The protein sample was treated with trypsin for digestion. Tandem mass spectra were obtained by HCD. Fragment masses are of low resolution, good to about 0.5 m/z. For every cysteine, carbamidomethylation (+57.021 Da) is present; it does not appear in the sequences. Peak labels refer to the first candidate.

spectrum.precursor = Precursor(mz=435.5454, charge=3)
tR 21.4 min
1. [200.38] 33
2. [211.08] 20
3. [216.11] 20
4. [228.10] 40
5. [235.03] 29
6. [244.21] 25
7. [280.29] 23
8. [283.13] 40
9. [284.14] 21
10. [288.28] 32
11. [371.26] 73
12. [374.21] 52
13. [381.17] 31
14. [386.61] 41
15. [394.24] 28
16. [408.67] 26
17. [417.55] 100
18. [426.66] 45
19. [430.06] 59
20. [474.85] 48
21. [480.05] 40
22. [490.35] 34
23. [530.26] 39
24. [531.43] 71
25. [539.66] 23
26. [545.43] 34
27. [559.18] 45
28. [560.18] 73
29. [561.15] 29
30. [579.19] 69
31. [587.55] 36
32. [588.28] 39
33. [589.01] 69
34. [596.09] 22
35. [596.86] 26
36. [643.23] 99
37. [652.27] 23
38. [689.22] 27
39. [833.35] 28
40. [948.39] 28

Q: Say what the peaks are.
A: 374.21 y3; 560.18 y4; 689.22 y5; 833.35 y7; 417.55 y7++; 948.39 y8; 474.85 y8++; 539.66 y9++; 596.09 y10++; 228.10 b2; 211.08 b2-NH3; 408.67 y7-NH3++ or y7-H2O++; 561.15 y4 isotope

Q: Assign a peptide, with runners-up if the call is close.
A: LNEDGSEWAKR
Match confidence: high
Could also be: none

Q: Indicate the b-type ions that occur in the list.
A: b2.

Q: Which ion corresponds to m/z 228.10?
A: m/z 228.10 is labelled b2, which refers to the first 2 residues (LN), charge 1+.

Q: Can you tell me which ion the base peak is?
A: Peak at m/z 417.55, assigned y7++: the last 7 residues (GSEWAKR), charge 2+.

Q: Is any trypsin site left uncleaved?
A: 1, on the C-terminal side of K10.